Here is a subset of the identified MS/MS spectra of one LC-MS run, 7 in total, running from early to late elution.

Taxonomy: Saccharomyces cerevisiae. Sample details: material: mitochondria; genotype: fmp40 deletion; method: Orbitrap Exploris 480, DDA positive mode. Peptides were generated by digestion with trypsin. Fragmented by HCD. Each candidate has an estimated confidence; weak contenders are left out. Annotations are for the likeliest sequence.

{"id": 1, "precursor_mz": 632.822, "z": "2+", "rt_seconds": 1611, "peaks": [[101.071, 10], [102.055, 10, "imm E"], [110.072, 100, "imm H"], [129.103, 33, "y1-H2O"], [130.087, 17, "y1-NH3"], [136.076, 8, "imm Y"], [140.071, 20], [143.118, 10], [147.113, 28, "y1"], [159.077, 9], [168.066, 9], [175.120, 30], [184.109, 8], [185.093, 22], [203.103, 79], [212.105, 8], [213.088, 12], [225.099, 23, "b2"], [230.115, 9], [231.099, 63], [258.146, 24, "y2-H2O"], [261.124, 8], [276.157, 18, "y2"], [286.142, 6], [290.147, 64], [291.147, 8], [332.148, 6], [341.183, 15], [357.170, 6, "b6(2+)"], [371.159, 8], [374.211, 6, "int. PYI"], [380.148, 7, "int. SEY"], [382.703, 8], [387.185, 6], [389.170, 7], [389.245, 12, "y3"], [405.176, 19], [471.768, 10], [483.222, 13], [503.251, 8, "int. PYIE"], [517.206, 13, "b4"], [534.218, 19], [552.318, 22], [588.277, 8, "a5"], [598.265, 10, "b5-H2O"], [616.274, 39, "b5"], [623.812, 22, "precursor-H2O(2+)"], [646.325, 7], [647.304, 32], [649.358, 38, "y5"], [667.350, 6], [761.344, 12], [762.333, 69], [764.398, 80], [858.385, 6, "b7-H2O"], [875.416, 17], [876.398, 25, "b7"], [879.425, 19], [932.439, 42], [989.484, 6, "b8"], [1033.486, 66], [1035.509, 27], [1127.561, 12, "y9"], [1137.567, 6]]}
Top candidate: HSEYVPYIEK
Confidence in the match: strong
PTMs: none | Protein: Meiotic sister-chromatid recombination protein 6, mitochondrial (MSC6, Q08818)
Probably co-isolated: QTGVDPDYITR (2+), giving 175.12 [y1], 230.12 [b2], 552.32 [y4], 764.40 [y6], 879.43 [y7], 1035.51 [y9]

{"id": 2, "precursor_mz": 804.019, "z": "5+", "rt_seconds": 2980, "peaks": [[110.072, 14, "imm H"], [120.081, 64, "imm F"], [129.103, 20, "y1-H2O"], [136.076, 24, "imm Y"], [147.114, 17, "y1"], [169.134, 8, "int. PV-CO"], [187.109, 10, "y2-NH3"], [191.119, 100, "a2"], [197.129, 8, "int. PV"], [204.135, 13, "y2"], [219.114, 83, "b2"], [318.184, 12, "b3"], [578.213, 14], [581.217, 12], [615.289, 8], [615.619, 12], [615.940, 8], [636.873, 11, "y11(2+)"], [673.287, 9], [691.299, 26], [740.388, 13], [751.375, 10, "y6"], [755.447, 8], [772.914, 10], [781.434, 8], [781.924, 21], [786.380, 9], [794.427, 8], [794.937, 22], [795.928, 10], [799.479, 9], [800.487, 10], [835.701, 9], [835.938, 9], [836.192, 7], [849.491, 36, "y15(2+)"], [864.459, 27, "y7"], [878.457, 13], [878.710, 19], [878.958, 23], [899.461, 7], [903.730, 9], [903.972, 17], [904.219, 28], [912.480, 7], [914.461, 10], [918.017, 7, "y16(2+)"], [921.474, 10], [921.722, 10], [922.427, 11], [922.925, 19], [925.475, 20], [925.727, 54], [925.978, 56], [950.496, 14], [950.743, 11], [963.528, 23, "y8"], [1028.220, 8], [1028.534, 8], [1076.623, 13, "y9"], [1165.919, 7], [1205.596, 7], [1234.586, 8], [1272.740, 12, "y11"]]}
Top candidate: AFVSTGDGTVNVKEEDYLQQHPEAKPVIVIDRFEGK
Confidence in the match: strong
PTMs: none | Protein: Mitochondrial escape protein 2 (YME2, P32843)

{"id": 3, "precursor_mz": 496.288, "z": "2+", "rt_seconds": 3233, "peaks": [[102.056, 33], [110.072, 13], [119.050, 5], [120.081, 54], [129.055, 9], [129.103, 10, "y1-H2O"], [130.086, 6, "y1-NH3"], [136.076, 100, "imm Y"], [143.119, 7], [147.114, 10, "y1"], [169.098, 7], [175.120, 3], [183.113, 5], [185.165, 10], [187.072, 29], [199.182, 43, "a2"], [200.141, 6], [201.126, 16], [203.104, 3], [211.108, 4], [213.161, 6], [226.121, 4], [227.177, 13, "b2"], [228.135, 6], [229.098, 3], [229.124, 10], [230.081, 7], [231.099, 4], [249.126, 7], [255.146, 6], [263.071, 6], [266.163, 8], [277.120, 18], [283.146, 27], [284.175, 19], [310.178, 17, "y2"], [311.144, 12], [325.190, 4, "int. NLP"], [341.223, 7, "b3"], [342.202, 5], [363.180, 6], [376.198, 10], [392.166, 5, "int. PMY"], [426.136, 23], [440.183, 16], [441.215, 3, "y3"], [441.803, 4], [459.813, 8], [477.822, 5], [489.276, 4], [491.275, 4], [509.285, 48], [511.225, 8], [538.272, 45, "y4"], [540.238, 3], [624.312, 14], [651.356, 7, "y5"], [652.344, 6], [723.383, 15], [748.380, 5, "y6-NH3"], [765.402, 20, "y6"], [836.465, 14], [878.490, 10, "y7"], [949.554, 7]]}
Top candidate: LLNLPMYK
Confidence in the match: very strong
PTMs: none | Protein: Sigma-like sequence protein 1, mitochondrial (SLS1, P42900)

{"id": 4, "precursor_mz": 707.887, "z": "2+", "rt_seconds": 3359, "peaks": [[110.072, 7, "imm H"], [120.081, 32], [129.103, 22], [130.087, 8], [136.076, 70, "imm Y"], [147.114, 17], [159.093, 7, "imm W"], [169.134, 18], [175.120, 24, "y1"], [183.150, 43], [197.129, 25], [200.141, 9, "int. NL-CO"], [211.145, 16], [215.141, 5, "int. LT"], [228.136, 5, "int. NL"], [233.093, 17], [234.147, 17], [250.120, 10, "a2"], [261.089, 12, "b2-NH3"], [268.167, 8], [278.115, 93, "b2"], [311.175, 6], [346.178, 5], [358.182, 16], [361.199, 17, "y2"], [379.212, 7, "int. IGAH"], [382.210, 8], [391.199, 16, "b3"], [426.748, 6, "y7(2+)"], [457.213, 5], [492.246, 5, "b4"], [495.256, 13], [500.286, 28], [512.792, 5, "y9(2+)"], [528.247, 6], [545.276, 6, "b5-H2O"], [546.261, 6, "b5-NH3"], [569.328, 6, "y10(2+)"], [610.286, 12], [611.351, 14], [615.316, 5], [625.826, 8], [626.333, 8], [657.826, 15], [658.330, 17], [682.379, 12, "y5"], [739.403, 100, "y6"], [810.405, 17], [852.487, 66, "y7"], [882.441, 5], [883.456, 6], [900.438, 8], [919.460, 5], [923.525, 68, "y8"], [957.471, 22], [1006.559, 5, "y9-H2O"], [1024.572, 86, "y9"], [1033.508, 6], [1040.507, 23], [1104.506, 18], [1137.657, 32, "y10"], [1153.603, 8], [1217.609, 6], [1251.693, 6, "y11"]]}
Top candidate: YNLTAIGAHIWR
Confidence in the match: very strong
PTMs: none | Protein: Large ribosomal subunit protein mL38 (MRPL35, Q06678)
Probably co-isolated: VPIM(+15.99)FTVDNFSK (2+), giving 147.11 [y1], 197.13 [b2], 234.15 [y2], 495.26 [y4], 610.29 [y5], 810.41 [y7], 919.46 [b8], 957.47 [y8], 1033.51 [b9], 1104.51 [y9]

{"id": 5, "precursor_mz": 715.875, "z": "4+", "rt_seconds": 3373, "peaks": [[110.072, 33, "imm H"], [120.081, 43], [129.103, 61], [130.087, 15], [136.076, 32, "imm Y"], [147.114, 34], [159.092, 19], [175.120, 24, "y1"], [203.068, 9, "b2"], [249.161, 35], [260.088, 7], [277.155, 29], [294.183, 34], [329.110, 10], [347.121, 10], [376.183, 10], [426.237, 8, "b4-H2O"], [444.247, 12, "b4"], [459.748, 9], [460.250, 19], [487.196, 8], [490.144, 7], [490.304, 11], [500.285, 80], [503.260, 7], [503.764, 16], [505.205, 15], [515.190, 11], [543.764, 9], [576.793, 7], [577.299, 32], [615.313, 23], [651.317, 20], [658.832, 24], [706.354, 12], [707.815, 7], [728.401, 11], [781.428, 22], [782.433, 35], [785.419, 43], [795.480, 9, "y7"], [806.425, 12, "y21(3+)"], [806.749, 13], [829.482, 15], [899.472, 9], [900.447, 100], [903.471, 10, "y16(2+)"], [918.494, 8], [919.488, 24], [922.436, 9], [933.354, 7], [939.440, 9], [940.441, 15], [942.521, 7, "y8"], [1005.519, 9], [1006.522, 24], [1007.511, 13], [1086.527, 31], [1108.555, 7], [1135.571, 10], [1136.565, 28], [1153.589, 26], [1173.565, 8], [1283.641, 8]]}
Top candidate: SDKLPTYHLANVVDDHLM(+15.99)GITHVIR
Confidence in the match: strong
PTMs: oxidation on M18 | Protein: Glutamate--tRNA ligase, mitochondrial (MSE1, P48525)

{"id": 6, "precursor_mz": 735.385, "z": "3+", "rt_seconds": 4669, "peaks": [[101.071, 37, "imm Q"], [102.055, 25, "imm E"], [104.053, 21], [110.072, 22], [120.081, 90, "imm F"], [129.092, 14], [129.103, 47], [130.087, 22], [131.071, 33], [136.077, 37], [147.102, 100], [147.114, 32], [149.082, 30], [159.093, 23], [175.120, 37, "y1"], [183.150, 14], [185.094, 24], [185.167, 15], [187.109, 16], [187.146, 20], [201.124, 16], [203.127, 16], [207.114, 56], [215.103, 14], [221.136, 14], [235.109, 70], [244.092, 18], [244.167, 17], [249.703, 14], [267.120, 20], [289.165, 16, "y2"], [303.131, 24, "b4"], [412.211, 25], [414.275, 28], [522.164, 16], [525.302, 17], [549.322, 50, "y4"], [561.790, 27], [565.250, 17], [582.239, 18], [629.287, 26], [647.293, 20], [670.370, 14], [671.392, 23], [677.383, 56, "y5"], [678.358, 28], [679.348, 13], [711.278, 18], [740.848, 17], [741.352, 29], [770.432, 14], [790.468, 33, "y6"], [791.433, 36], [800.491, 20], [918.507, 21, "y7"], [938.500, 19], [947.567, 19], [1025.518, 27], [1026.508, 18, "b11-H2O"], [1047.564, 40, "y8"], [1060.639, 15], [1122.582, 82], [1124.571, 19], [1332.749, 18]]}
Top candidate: SSGAINETLNGIEQLQFINR
Confidence in the match: strong
PTMs: none | Protein: Presequence protease, mitochondrial (CYM1, P32898)
Probably co-isolated: SFLPSFILSDESK (2+), giving 147.11 [y1], 235.11 [b2], 565.25 [y5], 679.35 [b6], 1025.52 [y9], 1122.58 [y10]

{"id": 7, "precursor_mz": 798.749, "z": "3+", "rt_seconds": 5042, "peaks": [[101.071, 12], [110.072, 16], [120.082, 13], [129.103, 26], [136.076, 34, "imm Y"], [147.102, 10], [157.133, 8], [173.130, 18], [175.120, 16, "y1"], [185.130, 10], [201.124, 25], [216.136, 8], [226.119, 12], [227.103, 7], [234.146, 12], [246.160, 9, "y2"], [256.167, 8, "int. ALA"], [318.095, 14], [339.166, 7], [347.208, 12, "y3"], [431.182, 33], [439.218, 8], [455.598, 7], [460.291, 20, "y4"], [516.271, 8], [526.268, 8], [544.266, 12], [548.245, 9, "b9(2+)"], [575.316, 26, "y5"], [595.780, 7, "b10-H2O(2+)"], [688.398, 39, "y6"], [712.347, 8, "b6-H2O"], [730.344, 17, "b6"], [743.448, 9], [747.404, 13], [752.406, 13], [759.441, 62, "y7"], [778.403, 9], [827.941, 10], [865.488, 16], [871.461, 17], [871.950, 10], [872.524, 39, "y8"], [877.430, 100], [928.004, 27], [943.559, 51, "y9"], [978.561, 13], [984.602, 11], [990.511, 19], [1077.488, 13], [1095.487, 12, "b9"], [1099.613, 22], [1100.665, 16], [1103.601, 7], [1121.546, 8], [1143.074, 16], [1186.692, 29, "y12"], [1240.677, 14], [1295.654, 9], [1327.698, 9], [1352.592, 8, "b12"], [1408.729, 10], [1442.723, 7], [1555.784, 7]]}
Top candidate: M(+15.99)KPEEVYDSISGVALALDLTAR
Confidence in the match: very strong
PTMs: oxidation on M1 | Protein: Oxaloacetate tautomerase FMP41, mitochondrial (FMP41, P53889)